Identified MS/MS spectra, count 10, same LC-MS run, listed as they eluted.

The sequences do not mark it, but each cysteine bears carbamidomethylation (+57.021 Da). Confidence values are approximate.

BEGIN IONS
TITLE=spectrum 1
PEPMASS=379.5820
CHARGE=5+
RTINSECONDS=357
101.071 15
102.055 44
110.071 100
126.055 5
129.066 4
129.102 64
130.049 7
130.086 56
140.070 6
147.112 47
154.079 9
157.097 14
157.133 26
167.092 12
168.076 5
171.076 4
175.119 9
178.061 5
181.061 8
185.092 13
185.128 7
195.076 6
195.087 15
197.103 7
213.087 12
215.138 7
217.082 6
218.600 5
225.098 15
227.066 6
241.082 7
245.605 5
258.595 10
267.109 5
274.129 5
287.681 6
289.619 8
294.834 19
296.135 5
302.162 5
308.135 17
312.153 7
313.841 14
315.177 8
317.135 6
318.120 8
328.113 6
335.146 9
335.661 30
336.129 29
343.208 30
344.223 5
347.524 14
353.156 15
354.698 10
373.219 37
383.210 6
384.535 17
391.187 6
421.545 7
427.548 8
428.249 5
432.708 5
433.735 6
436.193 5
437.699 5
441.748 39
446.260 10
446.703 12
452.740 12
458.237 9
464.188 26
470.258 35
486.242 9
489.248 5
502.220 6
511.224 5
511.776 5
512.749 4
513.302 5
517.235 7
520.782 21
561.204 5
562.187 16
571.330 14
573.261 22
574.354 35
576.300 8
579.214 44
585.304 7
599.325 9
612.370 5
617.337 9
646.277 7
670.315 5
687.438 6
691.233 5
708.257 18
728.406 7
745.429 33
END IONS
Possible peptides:
1. QSHQDEETGHGQRGSIK, probability 0.90
Interpreted peaks: 147.112 (y1), 745.429 (y7), 373.219 (y7 2+), 441.748 (y8 2+), 294.834 (y8 3+), 470.258 (y9 2+), 313.841 (y9 3+), 520.782 (y10 2+), 347.524 (y10 3+), 585.304 (y11 2+), 353.156 (b3), 129.102 (y1-H2O), 130.086 (y1-NH3), 728.406 (y7-NH3), 511.776 (y10-H2O 2+), 576.300 (y11-H2O 2+), 335.146 (b3-H2O), 336.129 (b3-NH3), 168.076 (b3-H2O 2+), 464.188 (b4-NH3), 579.214 (b5-NH3), 289.619 (b5-H2O 2+), 708.257 (b6-NH3), 101.071 (a1), 167.092 (int(GH-CO)), 195.087 (int(GH)), 197.103 (int(SH-CO)), 225.098 (int(SH)), 296.135 (int(TGH)), 102.055 (Imm-E), 110.071 (Imm-H)

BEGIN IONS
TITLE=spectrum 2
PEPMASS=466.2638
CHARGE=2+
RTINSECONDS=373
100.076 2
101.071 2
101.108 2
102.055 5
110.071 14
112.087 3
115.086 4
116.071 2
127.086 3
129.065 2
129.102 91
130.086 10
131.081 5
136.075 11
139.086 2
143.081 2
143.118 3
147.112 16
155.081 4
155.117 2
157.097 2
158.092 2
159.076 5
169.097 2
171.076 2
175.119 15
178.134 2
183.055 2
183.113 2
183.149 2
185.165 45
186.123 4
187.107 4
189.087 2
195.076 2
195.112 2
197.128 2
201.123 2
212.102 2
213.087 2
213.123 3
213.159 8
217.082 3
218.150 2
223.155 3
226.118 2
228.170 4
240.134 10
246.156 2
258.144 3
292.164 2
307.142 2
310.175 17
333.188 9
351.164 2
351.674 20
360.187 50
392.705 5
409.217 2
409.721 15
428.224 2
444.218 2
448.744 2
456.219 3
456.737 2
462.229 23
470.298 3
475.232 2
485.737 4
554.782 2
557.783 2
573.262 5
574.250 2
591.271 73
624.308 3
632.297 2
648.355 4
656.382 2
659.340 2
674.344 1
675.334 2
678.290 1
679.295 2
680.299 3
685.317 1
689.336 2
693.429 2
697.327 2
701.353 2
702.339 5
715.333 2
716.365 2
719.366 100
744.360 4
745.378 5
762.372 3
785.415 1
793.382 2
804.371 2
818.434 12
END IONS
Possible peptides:
1. LVKEESAR, probability 0.99
Interpreted peaks: 175.119 (y1), 246.156 (y2), 333.188 (y3), 462.229 (y4), 591.271 (y5), 719.366 (y6), 360.187 (y6 2+), 818.434 (y7), 409.721 (y7 2+), 213.159 (b2), 470.298 (b4), 158.092 (y1-NH3), 444.218 (y4-H2O), 573.262 (y5-H2O), 574.250 (y5-NH3), 701.353 (y6-H2O), 702.339 (y6-NH3), 351.674 (y6-NH3 2+), 185.165 (a2), 131.081 (int(SA-CO)), 159.076 (int(SA)), 189.087 (int(ES-CO)), 217.082 (int(ES)), 228.170 (int(VK)), 240.134 (int(KE-H2O)), 258.144 (int(KE)), 101.108 (Imm-K), 102.055 (Imm-E), 112.087 (Imm-R-NH3)

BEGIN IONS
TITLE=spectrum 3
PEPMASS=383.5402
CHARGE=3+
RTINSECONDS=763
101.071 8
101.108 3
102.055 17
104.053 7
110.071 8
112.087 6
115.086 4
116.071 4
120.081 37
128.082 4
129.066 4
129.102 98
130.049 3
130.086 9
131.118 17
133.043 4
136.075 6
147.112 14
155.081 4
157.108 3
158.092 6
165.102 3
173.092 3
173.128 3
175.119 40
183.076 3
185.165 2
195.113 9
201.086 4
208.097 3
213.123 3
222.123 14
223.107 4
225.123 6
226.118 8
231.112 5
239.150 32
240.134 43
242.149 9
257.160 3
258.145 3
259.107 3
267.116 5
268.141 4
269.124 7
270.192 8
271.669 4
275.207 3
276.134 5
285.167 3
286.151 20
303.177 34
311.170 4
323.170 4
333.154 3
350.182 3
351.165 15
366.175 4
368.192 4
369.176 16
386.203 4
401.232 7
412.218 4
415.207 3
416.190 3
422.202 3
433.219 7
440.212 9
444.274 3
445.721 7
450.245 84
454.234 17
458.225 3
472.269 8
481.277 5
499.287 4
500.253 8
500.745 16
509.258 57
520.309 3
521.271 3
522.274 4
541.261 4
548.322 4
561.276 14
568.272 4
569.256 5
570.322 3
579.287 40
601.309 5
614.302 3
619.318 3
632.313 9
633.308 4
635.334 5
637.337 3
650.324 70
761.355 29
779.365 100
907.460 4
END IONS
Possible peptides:
1. LQKEAEFQR, probability 0.99
Interpreted peaks: 175.119 (y1), 303.177 (y2), 450.245 (y3), 579.287 (y4), 650.324 (y5), 779.365 (y6), 907.460 (y7), 454.234 (y7 2+), 242.149 (b2), 499.287 (b4), 570.322 (b5), 350.182 (b6 2+), 157.108 (y1-H2O), 158.092 (y1-NH3), 285.167 (y2-H2O), 286.151 (y2-NH3), 433.219 (y3-NH3), 561.276 (y4-H2O), 632.313 (y5-H2O), 761.355 (y6-H2O), 445.721 (y7-NH3 2+), 509.258 (y8-H2O 2+), 225.123 (b2-NH3), 481.277 (b4-H2O), 415.207 (b7-NH3 2+), 173.092 (int(EA-CO)), 183.076 (int(EA-H2O)), 201.086 (int(EA)), 240.134 (int(KE-H2O)), 257.160 (int(QK)), 258.145 (int(KE)), 276.134 (int(FQ)), 368.192 (int(QKE-H2O)), 386.203 (int(QKE)), 458.225 (int(KEAE)), 101.071 (Imm-Q), 101.108 (Imm-K), 102.055 (Imm-E), 112.087 (Imm-R-NH3), 120.081 (Imm-F)

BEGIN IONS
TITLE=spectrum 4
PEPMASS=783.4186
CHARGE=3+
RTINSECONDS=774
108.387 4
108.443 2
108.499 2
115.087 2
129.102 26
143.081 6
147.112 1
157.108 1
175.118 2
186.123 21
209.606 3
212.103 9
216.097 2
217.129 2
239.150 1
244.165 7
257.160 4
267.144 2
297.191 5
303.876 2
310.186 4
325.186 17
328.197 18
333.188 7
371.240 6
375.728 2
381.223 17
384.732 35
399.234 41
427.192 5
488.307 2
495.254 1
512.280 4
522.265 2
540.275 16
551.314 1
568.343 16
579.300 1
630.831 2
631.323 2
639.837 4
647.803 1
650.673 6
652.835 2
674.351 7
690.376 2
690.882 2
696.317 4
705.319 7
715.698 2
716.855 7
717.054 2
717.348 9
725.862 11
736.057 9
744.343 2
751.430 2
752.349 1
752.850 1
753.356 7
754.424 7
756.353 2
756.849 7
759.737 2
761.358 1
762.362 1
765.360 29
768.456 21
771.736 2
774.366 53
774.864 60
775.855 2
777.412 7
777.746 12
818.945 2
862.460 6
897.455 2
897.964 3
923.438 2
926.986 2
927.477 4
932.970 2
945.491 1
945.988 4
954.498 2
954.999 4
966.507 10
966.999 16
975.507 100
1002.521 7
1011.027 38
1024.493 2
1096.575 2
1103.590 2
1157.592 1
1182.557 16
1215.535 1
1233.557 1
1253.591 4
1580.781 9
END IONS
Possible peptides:
1. AAGKAPESEKPAQSLDPSRRPR, probability 0.90
Interpreted peaks: 175.118 (y1), 768.456 (y6), 384.732 (y6 2+), 690.376 (y12 2+), 754.424 (y13 2+), 818.945 (y14 2+), 862.460 (y15 2+), 926.986 (y16 2+), 975.507 (y17 2+), 1011.027 (y18 2+), 717.054 (y19 3+), 1103.590 (y20 2+), 736.057 (y20 3+), 759.737 (y21 3+), 143.081 (b2), 328.197 (b4), 399.234 (b5), 1580.781 (b16), 157.108 (y1-H2O), 751.430 (y6-NH3), 375.728 (y6-H2O 2+), 966.507 (y17-H2O 2+), 966.999 (y17-NH3 2+), 1002.521 (y18-NH3 2+), 310.186 (b4-H2O), 381.223 (b5-H2O), 115.087 (a2), 371.240 (a5), 777.412 (p-H2O 3+), 777.746 (p-NH3 3+), 186.123 (int(GK)), 216.097 (int(QS)), 257.160 (int(AGK)), 297.191 (int(KAP)), 690.882 (y12 2+ isotope)

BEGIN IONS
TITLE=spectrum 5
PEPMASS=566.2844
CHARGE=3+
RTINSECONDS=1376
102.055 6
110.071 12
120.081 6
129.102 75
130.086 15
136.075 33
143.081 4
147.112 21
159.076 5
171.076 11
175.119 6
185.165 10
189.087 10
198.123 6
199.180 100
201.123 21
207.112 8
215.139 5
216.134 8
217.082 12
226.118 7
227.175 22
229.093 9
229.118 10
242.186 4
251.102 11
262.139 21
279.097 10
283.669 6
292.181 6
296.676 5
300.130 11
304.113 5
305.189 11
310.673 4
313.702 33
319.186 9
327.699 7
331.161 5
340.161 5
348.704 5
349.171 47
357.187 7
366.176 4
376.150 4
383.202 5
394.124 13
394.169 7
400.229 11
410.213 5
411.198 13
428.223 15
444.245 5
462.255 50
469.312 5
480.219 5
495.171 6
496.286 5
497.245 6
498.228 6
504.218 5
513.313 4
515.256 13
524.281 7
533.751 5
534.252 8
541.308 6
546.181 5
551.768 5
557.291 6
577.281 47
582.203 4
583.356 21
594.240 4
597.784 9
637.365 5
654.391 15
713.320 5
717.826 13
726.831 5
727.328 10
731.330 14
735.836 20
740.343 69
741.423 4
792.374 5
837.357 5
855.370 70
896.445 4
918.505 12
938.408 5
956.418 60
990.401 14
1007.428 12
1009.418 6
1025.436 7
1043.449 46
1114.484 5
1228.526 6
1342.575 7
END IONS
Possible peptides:
1. LIKNNASTDYDLSDK, probability 0.99
Interpreted peaks: 147.112 (y1), 262.139 (y2), 349.171 (y3), 462.255 (y4), 577.281 (y5), 740.343 (y6), 855.370 (y7), 956.418 (y8), 1043.449 (y9), 1114.484 (y10), 1228.526 (y11), 1342.575 (y12), 735.836 (y13 2+), 792.374 (y14 2+), 227.175 (b2), 469.312 (b4), 583.356 (b5), 292.181 (b5 2+), 654.391 (b6), 327.699 (b6 2+), 741.423 (b7), 129.102 (y1-H2O), 130.086 (y1-NH3), 331.161 (y3-H2O), 444.245 (y4-H2O), 837.357 (y7-H2O), 938.408 (y8-H2O), 1025.436 (y9-H2O), 726.831 (y13-H2O 2+), 727.328 (y13-NH3 2+), 283.669 (b5-NH3 2+), 637.365 (b6-NH3), 319.186 (b6-NH3 2+), 199.180 (a2), 159.076 (int(AS)), 171.076 (int(ST-H2O)), 189.087 (int(ST)), 201.123 (int(LS)), 217.082 (int(TD)), 229.093 (int(NN)), 229.118 (int(DL)), 242.186 (int(IK)), 251.102 (int(DY-CO)), 279.097 (int(DY)), 300.130 (int(NNA)), 304.113 (int(STD)), 357.187 (int(KNN)), 394.124 (int(DYD)), 428.223 (int(KNNA)), 495.171 (int(TDYD)), 136.075 (Imm-Y)

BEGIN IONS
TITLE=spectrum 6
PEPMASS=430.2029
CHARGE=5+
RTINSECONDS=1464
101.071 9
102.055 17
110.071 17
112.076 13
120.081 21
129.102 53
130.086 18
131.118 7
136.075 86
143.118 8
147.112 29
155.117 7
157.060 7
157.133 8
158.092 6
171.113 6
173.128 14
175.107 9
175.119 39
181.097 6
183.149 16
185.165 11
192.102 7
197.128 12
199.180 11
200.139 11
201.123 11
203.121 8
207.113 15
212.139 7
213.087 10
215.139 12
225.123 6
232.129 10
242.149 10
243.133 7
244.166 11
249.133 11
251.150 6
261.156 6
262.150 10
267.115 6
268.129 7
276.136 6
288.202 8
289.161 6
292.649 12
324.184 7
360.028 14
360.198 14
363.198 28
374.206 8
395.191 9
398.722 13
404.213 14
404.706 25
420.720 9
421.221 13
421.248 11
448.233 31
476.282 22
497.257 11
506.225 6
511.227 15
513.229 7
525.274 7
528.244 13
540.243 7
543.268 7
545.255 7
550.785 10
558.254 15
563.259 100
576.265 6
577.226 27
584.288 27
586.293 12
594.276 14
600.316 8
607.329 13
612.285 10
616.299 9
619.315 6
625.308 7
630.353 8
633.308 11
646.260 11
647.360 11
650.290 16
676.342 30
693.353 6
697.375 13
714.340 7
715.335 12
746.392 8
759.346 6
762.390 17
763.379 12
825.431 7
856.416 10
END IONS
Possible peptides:
1. KM[+15.9949]EGDLNEM[+15.9949]EIQLSHANR, probability 0.99
Interpreted peaks: 175.119 (y1), 289.161 (y2), 360.198 (y3), 497.257 (y4), 249.133 (y4 2+), 584.288 (y5), 292.649 (y5 2+), 697.375 (y6), 825.431 (y7), 276.136 (b2), 577.226 (b5), 158.092 (y1-NH3), 404.213 (y7-H2O 2+), 404.706 (y7-NH3 2+), 525.274 (y9-H2O 2+), 212.139 (b2-CH4SO), 513.229 (b5-CH4SO), 101.071 (Imm-Q), 102.055 (Imm-E), 110.071 (Imm-H)

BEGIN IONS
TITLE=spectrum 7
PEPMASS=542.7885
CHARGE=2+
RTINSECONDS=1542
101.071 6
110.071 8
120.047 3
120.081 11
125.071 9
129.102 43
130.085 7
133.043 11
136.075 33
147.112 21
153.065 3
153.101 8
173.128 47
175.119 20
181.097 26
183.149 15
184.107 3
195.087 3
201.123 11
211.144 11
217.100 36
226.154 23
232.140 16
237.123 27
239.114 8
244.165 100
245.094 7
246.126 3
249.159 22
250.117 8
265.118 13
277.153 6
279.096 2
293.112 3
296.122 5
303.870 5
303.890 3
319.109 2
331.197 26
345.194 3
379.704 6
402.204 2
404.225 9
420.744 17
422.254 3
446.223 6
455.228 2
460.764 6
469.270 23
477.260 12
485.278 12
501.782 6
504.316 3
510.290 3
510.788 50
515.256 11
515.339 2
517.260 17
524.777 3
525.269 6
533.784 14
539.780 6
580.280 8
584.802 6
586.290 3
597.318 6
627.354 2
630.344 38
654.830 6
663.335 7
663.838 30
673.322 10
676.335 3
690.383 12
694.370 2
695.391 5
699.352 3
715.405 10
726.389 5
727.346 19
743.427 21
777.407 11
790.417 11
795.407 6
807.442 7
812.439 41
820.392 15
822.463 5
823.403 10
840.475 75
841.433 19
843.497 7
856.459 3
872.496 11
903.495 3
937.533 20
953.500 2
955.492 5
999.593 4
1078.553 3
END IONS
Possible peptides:
1. M[+15.9949]PPLIADSPK, probability 0.99
Interpreted peaks: 147.112 (y1), 244.165 (y2), 331.197 (y3), 446.223 (y4), 517.260 (y5), 630.344 (y6), 743.427 (y7), 840.475 (y8), 420.744 (y8 2+), 937.533 (y9), 469.270 (y9 2+), 245.094 (b2), 455.228 (b4), 129.102 (y1-H2O), 130.085 (y1-NH3), 226.154 (y2-H2O), 822.463 (y8-H2O), 181.097 (b2-CH4SO), 504.316 (b5-CH4SO), 690.383 (b7-CH4SO), 777.407 (b8-CH4SO), 823.403 (b8-H2O), 120.047 (a1), 217.100 (a2), 510.788 (p-CH4SO 2+), 533.784 (p-H2O 2+), 510.290 (int(PLIAD)), 597.318 (int(PLIADS))

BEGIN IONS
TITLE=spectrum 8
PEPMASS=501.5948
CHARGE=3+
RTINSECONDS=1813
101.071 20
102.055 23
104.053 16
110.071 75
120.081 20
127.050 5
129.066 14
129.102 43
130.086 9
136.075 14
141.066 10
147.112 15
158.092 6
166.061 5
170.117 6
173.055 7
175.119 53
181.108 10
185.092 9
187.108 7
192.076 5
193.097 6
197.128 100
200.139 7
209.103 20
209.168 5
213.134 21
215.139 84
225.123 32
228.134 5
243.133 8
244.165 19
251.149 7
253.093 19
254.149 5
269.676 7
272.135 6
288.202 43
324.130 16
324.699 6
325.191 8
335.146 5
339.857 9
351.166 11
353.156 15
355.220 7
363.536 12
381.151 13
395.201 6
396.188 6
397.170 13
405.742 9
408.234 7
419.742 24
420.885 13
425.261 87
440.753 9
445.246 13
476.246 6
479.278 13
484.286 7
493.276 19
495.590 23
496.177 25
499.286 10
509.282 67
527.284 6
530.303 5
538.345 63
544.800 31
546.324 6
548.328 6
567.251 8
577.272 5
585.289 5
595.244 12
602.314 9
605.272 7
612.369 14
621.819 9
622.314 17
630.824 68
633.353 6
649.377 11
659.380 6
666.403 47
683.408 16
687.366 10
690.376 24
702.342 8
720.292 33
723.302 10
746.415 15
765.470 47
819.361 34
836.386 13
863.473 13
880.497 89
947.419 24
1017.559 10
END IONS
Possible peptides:
1. ELGDAHDVQIHLR, probability 0.99
Interpreted peaks: 175.119 (y1), 288.202 (y2), 425.261 (y3), 213.134 (y3 2+), 538.345 (y4), 269.676 (y4 2+), 666.403 (y5), 765.470 (y6), 880.497 (y7), 440.753 (y7 2+), 1017.559 (y8), 509.282 (y8 2+), 544.800 (y9 2+), 602.314 (y10 2+), 630.824 (y11 2+), 420.885 (y11 3+), 687.366 (y12 2+), 243.133 (b2), 158.092 (y1-NH3), 408.234 (y3-NH3), 649.377 (y5-NH3), 325.191 (y5-NH3 2+), 863.473 (y7-NH3), 621.819 (y11-H2O 2+), 622.314 (y11-NH3 2+), 225.123 (b2-H2O), 397.170 (b4-H2O), 605.272 (b6-H2O), 720.292 (b7-H2O), 819.361 (b8-H2O), 947.419 (b9-H2O), 102.055 (a1), 215.139 (a2), 495.590 (p-H2O 3+), 173.055 (int(GD)), 181.108 (int(AH-CO)), 209.103 (int(AH)), 228.134 (int(VQ)), 251.149 (int(IH)), 253.093 (int(HD)), 324.130 (int(DAH)), 381.151 (int(GDAH)), 101.071 (Imm-Q), 110.071 (Imm-H)
Likely co-fragmented peptide: KAEIGIAMGSGTAVAK (3+, m/z 501.94): 147.112 (y1), 200.139 (b2), 499.286 (b5), 546.324 (y6), 612.369 (b6), 633.353 (y7), 683.408 (b7), 690.376 (y8)

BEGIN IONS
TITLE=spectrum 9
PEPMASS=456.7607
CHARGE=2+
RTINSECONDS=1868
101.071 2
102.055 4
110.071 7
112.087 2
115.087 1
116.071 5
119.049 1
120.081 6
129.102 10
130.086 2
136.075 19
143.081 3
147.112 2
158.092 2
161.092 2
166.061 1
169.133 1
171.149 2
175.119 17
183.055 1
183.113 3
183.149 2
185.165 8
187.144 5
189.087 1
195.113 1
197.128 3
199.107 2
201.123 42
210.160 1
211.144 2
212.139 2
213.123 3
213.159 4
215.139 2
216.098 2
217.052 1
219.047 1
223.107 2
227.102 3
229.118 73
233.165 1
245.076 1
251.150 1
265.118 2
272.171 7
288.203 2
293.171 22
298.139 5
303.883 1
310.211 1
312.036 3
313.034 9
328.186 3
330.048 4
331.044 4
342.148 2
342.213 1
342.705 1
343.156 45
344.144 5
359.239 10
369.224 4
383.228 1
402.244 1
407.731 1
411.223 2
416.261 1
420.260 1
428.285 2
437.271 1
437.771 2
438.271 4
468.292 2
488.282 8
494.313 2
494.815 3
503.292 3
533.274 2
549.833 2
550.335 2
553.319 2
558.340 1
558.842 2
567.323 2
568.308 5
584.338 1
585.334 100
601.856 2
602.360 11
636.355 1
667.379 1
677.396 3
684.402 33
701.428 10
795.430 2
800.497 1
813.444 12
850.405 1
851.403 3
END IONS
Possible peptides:
1. VEVPEALR, probability 0.99
Interpreted peaks: 175.119 (y1), 288.203 (y2), 359.239 (y3), 488.282 (y4), 585.334 (y5), 293.171 (y5 2+), 684.402 (y6), 342.705 (y6 2+), 813.444 (y7), 229.118 (b2), 328.186 (b3), 158.092 (y1-NH3), 342.213 (y3-NH3), 567.323 (y5-H2O), 568.308 (y5-NH3), 667.379 (y6-NH3), 795.430 (y7-H2O), 201.123 (a2), 169.133 (int(VP-CO)), 197.128 (int(VP)), 199.107 (int(PE-CO)), 227.102 (int(PE)), 298.139 (int(PEA)), 411.223 (int(PEAL)), 102.055 (Imm-E), 112.087 (Imm-R-NH3)

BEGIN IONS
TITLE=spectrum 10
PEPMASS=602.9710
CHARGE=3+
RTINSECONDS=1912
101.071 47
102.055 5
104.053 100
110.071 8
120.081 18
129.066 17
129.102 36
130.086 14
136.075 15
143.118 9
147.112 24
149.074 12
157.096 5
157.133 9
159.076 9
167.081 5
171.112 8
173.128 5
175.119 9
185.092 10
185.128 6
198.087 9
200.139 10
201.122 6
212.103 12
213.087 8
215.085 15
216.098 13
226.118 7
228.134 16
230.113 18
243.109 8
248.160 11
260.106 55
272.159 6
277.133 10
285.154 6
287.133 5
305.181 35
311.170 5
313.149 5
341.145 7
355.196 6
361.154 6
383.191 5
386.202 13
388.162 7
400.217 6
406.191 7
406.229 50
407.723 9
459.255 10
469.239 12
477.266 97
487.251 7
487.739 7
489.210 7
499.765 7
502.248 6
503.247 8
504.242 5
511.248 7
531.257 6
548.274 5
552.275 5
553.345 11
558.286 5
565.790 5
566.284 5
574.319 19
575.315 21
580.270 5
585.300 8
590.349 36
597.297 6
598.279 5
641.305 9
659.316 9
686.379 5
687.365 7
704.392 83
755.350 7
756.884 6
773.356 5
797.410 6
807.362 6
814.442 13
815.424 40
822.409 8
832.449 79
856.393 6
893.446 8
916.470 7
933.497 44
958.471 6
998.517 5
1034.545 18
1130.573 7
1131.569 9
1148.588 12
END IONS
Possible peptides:
1. GAMQTGLNTTQNIATGTK, probability 0.99
Interpreted peaks: 147.112 (y1), 248.160 (y2), 305.181 (y3), 406.229 (y4), 477.266 (y5), 590.349 (y6), 704.392 (y7), 832.449 (y8), 933.497 (y9), 1034.545 (y10), 1148.588 (y11), 129.066 (b2), 260.106 (b3), 388.162 (b4), 489.210 (b5), 659.316 (b7), 773.356 (b8), 129.102 (y1-H2O), 130.086 (y1-NH3), 459.255 (y5-H2O), 686.379 (y7-H2O), 687.365 (y7-NH3), 814.442 (y8-H2O), 815.424 (y8-NH3), 407.723 (y8-H2O 2+), 916.470 (y9-NH3), 1130.573 (y11-H2O), 1131.569 (y11-NH3), 565.790 (y11-H2O 2+), 566.284 (y11-NH3 2+), 641.305 (b7-H2O), 755.350 (b8-H2O), 856.393 (b9-H2O), 101.071 (a2), 597.297 (p-NH3 3+), 143.118 (int(GL-CO)), 157.133 (int(IA-CO)), 159.076 (int(TG)), 171.112 (int(GL)), 185.128 (int(IA)), 198.087 (int(NT-H2O)), 200.139 (int(LN-CO)), 212.103 (int(QT-H2O)), 216.098 (int(NT)), 228.134 (int(LN)), 230.113 (int(QT)), 243.109 (int(QN)), 272.159 (int(TGL)), 285.154 (int(GLN)), 287.133 (int(QTG)), 361.154 (int(MQT)), 386.202 (int(TGLN)), 400.217 (int(QTGL)), 104.053 (Imm-M)

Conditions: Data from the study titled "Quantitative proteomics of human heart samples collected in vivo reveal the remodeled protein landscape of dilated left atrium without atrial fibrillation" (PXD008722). Source species: Homo sapiens. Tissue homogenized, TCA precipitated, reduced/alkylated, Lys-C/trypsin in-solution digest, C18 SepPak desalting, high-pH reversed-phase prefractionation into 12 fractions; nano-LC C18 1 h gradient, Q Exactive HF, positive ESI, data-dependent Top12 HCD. The digestion used trypsin. Fragmentation type: HCD.